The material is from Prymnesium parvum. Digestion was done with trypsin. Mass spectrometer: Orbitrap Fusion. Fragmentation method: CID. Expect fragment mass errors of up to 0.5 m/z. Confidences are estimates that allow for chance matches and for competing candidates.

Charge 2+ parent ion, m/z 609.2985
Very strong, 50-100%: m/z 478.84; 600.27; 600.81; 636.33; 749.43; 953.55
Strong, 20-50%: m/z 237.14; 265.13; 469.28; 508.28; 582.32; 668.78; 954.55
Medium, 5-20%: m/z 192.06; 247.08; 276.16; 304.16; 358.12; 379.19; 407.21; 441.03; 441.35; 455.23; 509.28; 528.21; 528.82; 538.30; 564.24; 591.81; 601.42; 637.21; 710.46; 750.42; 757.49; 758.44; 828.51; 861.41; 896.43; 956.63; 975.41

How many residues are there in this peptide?
A total of 10 residues.

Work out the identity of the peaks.
276.16 y2 +TR, 407.21 y3 +M, 508.28 y4 +T, 636.33 y5 +Q, 749.43 y6 +L, 896.43 y7 +F, 953.55 y8 +G, 528.21 y9++ +T, 265.13 b2 +YT, 469.28 b4 +GF, 582.32 b5 +L, 710.46 b6 +Q, 247.08 b2-H2O, 304.16 b3-H2O, 564.24 b5-H2O, 237.14 a2, 600.27 prec-H2O++, 509.28 y4 iso1, 637.21 y5 iso1, 750.42 y6 iso1, 954.55 y8 iso1

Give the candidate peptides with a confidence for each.
YTGFLQTMTR, probability 99%

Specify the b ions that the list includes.
b2, b4, b5 and b6.